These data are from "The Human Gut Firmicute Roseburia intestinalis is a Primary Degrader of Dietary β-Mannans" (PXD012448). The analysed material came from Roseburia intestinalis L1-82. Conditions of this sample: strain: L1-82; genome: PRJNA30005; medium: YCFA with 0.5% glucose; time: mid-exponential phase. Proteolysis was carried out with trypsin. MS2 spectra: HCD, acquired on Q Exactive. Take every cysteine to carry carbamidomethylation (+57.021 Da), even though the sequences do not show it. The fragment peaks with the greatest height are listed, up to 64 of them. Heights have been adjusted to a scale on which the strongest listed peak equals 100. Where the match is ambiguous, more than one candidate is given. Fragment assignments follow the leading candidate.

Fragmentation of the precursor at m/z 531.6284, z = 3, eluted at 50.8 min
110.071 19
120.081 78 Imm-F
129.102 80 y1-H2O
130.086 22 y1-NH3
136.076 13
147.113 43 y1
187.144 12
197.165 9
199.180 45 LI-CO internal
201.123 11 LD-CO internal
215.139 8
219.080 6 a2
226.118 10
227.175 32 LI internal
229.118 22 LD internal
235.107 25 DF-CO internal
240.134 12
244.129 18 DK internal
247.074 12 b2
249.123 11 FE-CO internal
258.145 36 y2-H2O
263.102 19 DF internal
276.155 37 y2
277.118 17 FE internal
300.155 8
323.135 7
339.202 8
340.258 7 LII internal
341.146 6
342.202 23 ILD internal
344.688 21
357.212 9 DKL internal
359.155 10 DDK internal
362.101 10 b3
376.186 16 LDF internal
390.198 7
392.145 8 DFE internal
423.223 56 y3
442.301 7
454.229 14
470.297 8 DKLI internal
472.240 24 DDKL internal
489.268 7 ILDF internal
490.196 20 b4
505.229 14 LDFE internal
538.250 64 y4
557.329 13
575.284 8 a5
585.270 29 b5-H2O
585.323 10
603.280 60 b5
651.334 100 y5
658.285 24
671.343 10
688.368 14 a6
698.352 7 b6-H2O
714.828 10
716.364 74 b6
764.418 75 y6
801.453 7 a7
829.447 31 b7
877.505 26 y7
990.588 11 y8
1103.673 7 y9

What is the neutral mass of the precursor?
It is 1591.863 Da, since (m/z − 1.00728) × 3 gives that value.

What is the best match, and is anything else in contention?
  MDDKLIIILDFEK: 99%

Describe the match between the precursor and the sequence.
Against the calculated m/z of 531.6250, the error is +6.4 ppm.

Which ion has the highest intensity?
m/z 651.334 represents y5, namely the last 5 residues (LDFEK), charge 1+.

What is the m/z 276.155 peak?
The peak at m/z 276.155 is y2: the last 2 residues (EK), charge 1+.

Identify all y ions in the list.
y1, y2, y3, y4, y5, y6, y7, y8 and y9.